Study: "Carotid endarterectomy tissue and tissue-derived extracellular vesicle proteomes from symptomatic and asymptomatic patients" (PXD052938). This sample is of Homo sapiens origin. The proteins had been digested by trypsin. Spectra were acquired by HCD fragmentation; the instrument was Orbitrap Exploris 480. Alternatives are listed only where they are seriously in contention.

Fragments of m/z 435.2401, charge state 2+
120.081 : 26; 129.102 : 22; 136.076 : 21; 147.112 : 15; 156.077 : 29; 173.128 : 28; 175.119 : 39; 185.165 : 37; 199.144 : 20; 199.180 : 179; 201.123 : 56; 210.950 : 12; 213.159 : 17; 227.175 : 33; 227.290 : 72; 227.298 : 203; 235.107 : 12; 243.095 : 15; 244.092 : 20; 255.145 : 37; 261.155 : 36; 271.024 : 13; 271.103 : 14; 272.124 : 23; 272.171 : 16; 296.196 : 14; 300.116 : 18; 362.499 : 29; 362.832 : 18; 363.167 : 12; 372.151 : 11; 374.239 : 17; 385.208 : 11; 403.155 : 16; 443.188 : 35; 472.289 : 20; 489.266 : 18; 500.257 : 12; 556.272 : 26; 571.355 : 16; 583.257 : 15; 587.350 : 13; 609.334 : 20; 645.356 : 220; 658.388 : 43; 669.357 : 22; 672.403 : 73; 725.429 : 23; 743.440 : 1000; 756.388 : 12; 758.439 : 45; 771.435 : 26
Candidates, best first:
1) LSIIATDH: 90%
Mods: none | Elemental formula: C38H64N10O13 | Theoretical neutral mass: 868.4654 Da | Precursor error: +0.2 ppm | Cleavages seen: 7 of 7 | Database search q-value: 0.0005 | Protein's organism: Homo sapiens | Residues the ladder does not order: none
Marked peaks: y1 (156.077); y2 (271.103); y3 (372.151); y4 (443.188); y5 (556.272); y6 (669.357); y7 (756.388); b2 (201.123); b3-H2O (296.196); a2 (173.128)